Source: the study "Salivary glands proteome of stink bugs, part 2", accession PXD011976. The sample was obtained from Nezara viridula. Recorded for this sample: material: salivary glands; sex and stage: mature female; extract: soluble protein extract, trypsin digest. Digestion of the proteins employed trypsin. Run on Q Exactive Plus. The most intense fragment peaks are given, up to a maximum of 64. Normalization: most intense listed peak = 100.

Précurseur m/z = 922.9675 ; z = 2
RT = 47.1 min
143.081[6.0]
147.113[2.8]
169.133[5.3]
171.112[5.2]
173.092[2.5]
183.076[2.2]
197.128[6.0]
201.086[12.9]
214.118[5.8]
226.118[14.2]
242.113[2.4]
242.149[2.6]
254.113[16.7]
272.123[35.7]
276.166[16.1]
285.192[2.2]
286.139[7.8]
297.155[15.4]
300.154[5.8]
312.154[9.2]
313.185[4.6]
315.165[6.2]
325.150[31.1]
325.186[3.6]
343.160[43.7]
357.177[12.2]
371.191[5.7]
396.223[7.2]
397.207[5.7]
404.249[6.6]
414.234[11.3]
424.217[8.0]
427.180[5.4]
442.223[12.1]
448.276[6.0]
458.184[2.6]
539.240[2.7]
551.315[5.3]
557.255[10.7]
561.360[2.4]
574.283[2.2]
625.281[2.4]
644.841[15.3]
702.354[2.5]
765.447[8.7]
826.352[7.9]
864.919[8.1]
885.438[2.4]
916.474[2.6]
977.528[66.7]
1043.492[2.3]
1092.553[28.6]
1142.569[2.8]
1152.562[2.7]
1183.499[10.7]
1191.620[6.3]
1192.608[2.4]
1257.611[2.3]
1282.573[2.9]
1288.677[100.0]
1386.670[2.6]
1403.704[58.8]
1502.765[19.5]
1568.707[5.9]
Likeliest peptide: EAAAVDPVDPDTLFSAVK [firm, 99%]
Modified residues: none
Theoretical neutral mass: 1843.9204 Da
Bond coverage: 12 of 17
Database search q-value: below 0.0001
Observed mass: 1843.920 Da
Order not shown by the fragments: E1-A2, P10-D11, T12-L13, S15-V17
Annotation:
143.081[6.0] internal AA
147.113[2.8] y1
169.133[5.3] internal PV-CO
171.112[5.2] internal AV
173.092[2.5] a2
183.076[2.2] b2-H2O
197.128[6.0] internal PV
201.086[12.9] b2
214.118[5.8] internal AAA
226.118[14.2] none
242.113[2.4] none
242.149[2.6] internal AAV
254.113[16.7] b3-H2O
272.123[35.7] b3
276.166[16.1] none
285.192[2.2] none
286.139[7.8] internal AVD
297.155[15.4] none
300.154[5.8] none
312.154[9.2] internal VDP
313.185[4.6] internal AAAV
315.165[6.2] a4
325.150[31.1] b4-H2O
325.186[3.6] none
343.160[43.7] b4
357.177[12.2] internal AAVD
371.191[5.7] none
396.223[7.2] none
397.207[5.7] none
404.249[6.6] y4
414.234[11.3] a5
424.217[8.0] b5-H2O
427.180[5.4] internal DPVD
442.223[12.1] b5
448.276[6.0] none
458.184[2.6] none
539.240[2.7] b6-H2O
551.315[5.3] y5
557.255[10.7] b6
561.360[2.4] none
574.283[2.2] internal PDTLF
625.281[2.4] internal PVDPDT
644.841[15.3] y12++
702.354[2.5] y13++
765.447[8.7] y7
826.352[7.9] none
864.919[8.1] none
885.438[2.4] none
916.474[2.6] none
977.528[66.7] y9
1043.492[2.3] none
1092.553[28.6] y10
1142.569[2.8] none
1152.562[2.7] none
1183.499[10.7] none
1191.620[6.3] y11
1192.608[2.4] none
1257.611[2.3] none
1282.573[2.9] none
1288.677[100.0] y12
1386.670[2.6] y13-NH3
1403.704[58.8] y13
1502.765[19.5] y14
1568.707[5.9] none